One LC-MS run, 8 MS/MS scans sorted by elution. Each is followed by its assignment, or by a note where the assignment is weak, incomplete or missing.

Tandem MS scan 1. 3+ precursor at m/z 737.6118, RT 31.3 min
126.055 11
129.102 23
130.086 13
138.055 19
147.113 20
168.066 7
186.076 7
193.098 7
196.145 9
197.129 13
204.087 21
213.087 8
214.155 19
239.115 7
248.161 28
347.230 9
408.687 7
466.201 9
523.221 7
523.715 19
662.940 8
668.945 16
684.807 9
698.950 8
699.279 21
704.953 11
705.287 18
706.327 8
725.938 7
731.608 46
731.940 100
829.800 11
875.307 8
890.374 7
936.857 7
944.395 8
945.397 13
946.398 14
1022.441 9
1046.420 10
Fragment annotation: 731.940 [p-NH3^3], 731.608 [p-H2O^3], 248.161 [y2], 129.102 [y1-H2O], 147.113 [y1], 523.715 [b9-NH3^2], 214.155 [a2], 705.287 [p-H3PO4^3 iso1], 130.086 [y1-NH3], 704.953 [p-H3PO4^3], 1046.420 [b9-NH3], 466.201 [b8-NH3^2], 347.230 [y3], 706.327 [y6], 239.115 [internal-TH], 890.374 [y8-H3PO4], 523.221 [b9-H2O^2], 408.687 [b7-NH3^2]
Best match: QLTHTHDDDC(+57.02)S(+79.97)DDEDVTK (0.70) / QLTHT(+79.97)HDDDC(+57.02)SDDEDVTK (0.10) / QLT(+79.97)HTHDDDC(+57.02)SDDEDVTK (0.05)

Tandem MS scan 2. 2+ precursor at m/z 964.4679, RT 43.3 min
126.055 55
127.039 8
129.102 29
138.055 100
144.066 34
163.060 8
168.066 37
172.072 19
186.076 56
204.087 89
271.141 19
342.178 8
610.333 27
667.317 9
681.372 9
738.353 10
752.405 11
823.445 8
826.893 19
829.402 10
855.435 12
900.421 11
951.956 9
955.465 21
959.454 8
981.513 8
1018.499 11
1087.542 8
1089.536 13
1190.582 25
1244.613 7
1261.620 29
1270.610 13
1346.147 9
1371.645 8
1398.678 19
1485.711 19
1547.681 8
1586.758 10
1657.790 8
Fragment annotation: 1261.620 [y12], 129.102 [y1-H2O], 1190.582 [y11], 955.465 [p-H2O^2], 172.072 [b2], 826.893 [b17^2], 1398.678 [y13], 271.141 [b3], 1485.711 [y14], 1089.536 [y10], 855.435 [y8], 1018.499 [y9], 738.353 [b8], 1586.758 [y15], 829.402 [y16^2], 667.317 [b7], 1657.790 [y16], 342.178 [b4]
Best match: (+57.02)-GGVATSHATAYGGPRPDEK (0.55) / something else (0.45)

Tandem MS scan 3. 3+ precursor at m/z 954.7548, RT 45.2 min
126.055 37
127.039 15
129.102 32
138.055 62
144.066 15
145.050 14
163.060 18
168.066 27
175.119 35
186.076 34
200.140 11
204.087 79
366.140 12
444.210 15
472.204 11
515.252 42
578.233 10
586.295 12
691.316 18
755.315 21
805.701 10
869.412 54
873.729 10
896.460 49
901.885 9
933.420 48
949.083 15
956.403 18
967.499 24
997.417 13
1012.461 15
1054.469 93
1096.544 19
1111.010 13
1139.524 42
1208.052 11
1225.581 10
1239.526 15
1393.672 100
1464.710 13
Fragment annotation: 1054.469 [y22^2], 869.412 [y9], 933.420 [p-CH4SO^3], 1139.524 [y24^2], 175.119 [y1], 755.315 [b8], 691.316 [b8-CH4SO], 949.083 [p-NH3^3], 997.417 [b21^2], 1111.010 [y23^2], 1208.052 [y25^2], 578.233 [b7-CH4SO]
Best match: GADGM(+15.99)HGLP(+15.99)GAP(+15.99)GAP(+15.99)GERGEDGPTGPP(+15.99)GDR (0.35) / something else (0.65)

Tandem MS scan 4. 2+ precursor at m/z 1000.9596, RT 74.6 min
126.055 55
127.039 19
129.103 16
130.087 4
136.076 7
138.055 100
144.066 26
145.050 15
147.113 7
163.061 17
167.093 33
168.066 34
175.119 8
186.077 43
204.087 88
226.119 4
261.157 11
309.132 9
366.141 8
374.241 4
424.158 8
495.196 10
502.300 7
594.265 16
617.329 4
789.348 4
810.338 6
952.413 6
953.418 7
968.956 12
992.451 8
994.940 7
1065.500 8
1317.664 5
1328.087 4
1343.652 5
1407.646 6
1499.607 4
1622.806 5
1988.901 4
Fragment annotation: 167.093 [a1], 129.103 [y1-H2O], 594.265 [b5], 968.956 [p-CH4SO^2], 261.157 [y2], 495.196 [b4], 309.132 [b2], 992.451 [p-NH3^2], 424.158 [b3], 147.113 [y1], 502.300 [y4], 1407.646 [y12], 810.338 [b7], 1343.652 [y12-CH4SO], 617.329 [y5], 374.241 [y3], 130.087 [y1-NH3], 1499.607 [b13]
Best match: (+57.02)-HNDAVSEM(+15.99)GEQLDQLNK (0.55) / H(+57.02)NDAVSEM(+15.99)GEQLDQLNK (0.15) / something else (0.30)

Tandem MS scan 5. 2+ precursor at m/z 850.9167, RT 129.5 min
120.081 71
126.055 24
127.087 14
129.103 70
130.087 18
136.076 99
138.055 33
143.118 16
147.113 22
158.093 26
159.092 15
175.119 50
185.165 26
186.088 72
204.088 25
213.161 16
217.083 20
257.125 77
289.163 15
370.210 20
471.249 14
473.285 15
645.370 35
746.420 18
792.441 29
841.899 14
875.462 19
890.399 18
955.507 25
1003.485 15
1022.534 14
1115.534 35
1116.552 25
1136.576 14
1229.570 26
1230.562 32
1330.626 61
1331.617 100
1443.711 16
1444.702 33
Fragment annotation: 136.076 [Y immonium], 257.125 [b3], 186.088 [b2], 120.081 [F immonium], 1330.626 [y11], 175.119 [y1], 645.370 [y6], 1115.534 [y9], 792.441 [y7], 1229.570 [y10], 158.093 [a2], 955.507 [y8], 370.210 [b4], 1443.711 [y12], 289.163 [y2], 473.285 [y4], 841.899 [p-NH3^2]
Best match: NAAITNC(+57.02)YFTAAINR as its M+1 isotope (0.60) / NAAITN(+0.98)C(+57.02)YFTAAINR (0.30)

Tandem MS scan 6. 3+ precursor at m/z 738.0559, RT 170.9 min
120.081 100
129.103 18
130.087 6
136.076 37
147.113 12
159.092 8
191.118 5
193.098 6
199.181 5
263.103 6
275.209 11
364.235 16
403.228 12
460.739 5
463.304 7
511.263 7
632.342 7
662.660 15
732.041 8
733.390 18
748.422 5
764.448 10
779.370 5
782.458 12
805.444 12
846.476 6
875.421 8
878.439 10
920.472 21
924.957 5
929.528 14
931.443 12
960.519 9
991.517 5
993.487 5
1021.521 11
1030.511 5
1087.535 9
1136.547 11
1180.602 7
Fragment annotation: 120.081 [F immonium], 920.472 [y9], 129.103 [y1-H2O], 364.235 [b3], 662.660 [y18^3], 929.528 [b8], 782.458 [b7], 147.113 [y1], 805.444 [y8], 403.228 [y8^2], 1021.521 [y10], 1136.547 [y11], 275.209 [y2], 764.448 [b7-H2O], 732.041 [p-H2O^3], 875.421 [y16^2], 463.304 [b4], 511.263 [y10^2], 130.087 [y1-NH3], 263.103 [internal-FD], 924.957 [y17^2], 460.739 [y9^2], 199.181 [a2], 993.487 [y18^2], 748.422 [y7]
Best match: LLHVFTAFFDTN(+0.98)GSGTIDKK (0.99)

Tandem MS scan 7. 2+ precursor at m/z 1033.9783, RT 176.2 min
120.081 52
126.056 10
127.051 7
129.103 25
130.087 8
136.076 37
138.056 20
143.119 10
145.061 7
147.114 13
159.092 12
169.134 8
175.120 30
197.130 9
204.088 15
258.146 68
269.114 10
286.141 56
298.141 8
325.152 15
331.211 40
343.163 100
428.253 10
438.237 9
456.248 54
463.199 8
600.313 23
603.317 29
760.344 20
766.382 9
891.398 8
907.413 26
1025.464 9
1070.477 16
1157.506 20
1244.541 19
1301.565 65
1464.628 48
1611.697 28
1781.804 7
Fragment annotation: 343.163 [b3], 258.146 [a2], 1301.565 [y12], 286.141 [b2], 456.248 [b4], 120.081 [F immonium], 1464.628 [y13], 331.211 [y3], 136.076 [Y immonium], 175.120 [y1], 603.317 [b5], 1611.697 [y14], 907.413 [y8], 600.313 [y6], 760.344 [y7], 1157.506 [y10], 1244.541 [y11], 1070.477 [y9], 325.152 [b3-H2O], 428.253 [a4], 438.237 [b4-H2O], 766.382 [b6], 1025.464 [p-NH3^2], 891.398 [y16^2], 1781.804 [y16], 145.061 [a1]
Best match: (+57.02)-DLGLFYGSSYFC(+57.02)GPDGVR (0.55) / D(+57.02)LGLFYGSSYFC(+57.02)GPDGVR (0.10) / something else (0.35)

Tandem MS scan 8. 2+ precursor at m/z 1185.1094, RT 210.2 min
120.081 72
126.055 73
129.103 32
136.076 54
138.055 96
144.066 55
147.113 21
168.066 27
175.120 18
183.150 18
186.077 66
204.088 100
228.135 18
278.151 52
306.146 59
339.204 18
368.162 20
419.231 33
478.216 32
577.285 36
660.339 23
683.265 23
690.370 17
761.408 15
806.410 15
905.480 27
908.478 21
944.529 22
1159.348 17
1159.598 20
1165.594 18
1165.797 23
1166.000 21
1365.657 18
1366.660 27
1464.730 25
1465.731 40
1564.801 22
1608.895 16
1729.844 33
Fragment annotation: 120.081 [F immonium], 306.146 [b2], 278.151 [a2], 1465.731 [y13 iso1], 577.285 [y5], 419.231 [b3], 129.103 [y1-H2O], 478.216 [y4], 1366.660 [y12 iso1], 905.480 [b8], 1464.730 [y13], 660.339 [b6-H2O], 908.478 [y8], 147.113 [y1], 1365.657 [y12], 690.370 [y6], 761.408 [y7], 806.410 [b7]
Best match: (+57.02)-TFLSTAQVVDDQVFAIVSDEK (0.65) / something else (0.35)

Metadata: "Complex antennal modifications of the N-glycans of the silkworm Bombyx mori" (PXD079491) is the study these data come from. The specimen is from Bombyx mori. The protein sample was treated with trypsin for digestion. Mass spectrometer: Q Exactive HF. Fragmentation method: HCD.